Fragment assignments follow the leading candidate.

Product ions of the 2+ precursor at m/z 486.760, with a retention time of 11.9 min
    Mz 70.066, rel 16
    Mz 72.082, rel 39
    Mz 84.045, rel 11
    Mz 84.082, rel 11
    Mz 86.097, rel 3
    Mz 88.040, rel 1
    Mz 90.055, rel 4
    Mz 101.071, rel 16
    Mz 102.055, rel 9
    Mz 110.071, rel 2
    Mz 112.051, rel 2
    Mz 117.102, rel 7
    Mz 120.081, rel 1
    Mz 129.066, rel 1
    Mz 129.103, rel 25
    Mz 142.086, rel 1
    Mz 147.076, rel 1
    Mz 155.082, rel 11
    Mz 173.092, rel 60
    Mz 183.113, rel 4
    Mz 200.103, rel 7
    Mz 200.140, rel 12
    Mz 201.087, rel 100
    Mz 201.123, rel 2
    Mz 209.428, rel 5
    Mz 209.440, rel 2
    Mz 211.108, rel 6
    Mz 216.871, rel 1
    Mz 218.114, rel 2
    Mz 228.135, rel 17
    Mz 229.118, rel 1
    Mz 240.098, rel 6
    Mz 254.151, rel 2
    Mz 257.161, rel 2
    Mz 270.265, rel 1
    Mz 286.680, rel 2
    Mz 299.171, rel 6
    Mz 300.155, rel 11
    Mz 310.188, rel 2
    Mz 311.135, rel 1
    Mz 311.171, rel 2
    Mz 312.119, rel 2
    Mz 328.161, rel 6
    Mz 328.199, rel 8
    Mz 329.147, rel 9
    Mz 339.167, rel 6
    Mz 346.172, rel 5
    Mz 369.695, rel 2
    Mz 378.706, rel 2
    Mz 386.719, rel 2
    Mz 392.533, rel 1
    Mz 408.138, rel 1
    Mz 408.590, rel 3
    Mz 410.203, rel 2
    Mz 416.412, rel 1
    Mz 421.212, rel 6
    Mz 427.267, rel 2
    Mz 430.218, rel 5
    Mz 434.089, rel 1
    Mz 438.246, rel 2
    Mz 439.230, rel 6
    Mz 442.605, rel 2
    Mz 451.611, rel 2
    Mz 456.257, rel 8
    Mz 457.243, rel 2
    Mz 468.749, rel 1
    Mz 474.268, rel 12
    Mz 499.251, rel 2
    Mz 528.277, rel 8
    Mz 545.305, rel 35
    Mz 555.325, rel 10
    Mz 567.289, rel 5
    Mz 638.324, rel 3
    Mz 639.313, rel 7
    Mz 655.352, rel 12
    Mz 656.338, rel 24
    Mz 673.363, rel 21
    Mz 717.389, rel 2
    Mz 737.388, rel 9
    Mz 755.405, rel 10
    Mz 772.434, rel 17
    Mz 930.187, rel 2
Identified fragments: 90.055 -> y1, 218.114 -> y2, 346.172 -> y3, 474.268 -> y4, 545.305 -> y5, 673.363 -> y6, 772.434 -> y7, 386.719 -> y7(2+), 201.087 -> b2, 300.155 -> b3, 499.251 -> b5, 755.405 -> b7, 200.103 -> y2-H2O, 328.161 -> y3-H2O, 329.147 -> y3-NH3, 456.257 -> y4-H2O, 457.243 -> y4-NH3, 528.277 -> y5-NH3, 656.338 -> y6-NH3, 410.203 -> b4-H2O, 737.388 -> b7-H2O, 369.695 -> b7-NH3(2+), 173.092 -> a2, 200.140 -> AK internal, 201.123 -> EV-CO internal, 211.108 -> EV-H2O internal, 228.135 -> VQ internal, 229.118 -> EV internal, 257.161 -> KQ internal, 299.171 -> VQA internal, 328.199 -> QAK internal, 427.267 -> VQAK internal, 72.082 -> immonium V, 84.045 -> immonium E-H2O, 84.082 -> immonium K-NH3, 101.071 -> immonium Q, 102.055 -> immonium E
What it could be:
1. AEVQAKQQA (0.99)
PTMs: none
Explained intensity: 73%
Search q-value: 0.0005
Protein: Adapter SH3BGRL (SH3BGRL, O75368)
Species: Homo sapiens
Precursor neutral mass: 971.505 Da

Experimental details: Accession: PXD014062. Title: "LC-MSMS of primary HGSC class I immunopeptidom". Source species: Homo sapiens. The sample: material: ovarian tumor tissue; clinical group: high-grade serous ovarian carcinoma; extract: MHC class I immunoprecipitated peptides (W6/32). The peptides went into the measurement without being digested by a protease. Spectra were acquired on Q Exactive HF.